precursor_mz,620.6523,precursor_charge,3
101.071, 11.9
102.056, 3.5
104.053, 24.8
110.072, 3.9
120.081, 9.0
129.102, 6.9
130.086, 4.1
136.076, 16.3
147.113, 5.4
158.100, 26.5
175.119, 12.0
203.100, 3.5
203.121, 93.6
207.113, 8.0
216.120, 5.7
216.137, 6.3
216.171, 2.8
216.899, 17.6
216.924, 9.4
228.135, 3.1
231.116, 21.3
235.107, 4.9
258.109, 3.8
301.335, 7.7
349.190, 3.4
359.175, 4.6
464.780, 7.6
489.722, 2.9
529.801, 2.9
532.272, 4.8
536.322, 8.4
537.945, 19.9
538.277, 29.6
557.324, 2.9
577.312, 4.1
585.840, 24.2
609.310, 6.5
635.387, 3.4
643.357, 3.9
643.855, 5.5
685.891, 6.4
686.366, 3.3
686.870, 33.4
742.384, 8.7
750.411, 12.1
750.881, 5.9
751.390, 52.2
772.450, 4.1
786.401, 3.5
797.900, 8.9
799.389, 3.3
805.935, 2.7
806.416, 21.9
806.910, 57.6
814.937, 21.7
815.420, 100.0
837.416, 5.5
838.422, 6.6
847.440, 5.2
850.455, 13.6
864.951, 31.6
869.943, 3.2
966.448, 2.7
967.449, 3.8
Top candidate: MVQESDLERHVTFLR, near certain, 99%
Formula: C80H130N24O25S; Monoisotopic mass: 1858.9360 Da; Error: -0.5 ppm; Intensity explained: 64%; Backbone bonds with an ion: 11 of 14; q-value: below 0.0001; From protein: Alpha-1,3/1,6-mannosyltransferase ALG2 (Alg2, Q9DBE8); Measured neutral mass: 1858.935 Da; Order not fixed by the main ion series: L7-E8, T12-L14
Peak annotations: imm Q 101.071, imm E 102.056, imm M 104.053, imm H 110.072, imm F 120.081, y1 175.119, a2 203.121, int(VQ) 228.135, b2 231.116, int(QE) 258.109, b3 359.175, y7 2+ 464.780, y4 536.322, y9 2+ 585.840, y5 635.387, y10 2+ 643.357, y10 2+ isotope 643.855, y11 2+ 686.870, y12-H2O 2+ 742.384, y12 2+ 751.390, y6 772.450, y13-H2O 2+ 806.416, y13-NH3 2+ 806.910, y13 2+ 815.420, y14 2+ 864.951

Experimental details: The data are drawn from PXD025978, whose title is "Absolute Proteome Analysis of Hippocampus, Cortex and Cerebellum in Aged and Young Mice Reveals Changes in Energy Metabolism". The sample was obtained from Mus musculus. Conditions of this sample: strain: C57BL/10J; extract: SDS lysate, MED FASP LysC and trypsin digest. Peptides were produced with trypsin as the protease. The instrument was Q Exactive HF, and the fragmentation method was HCD.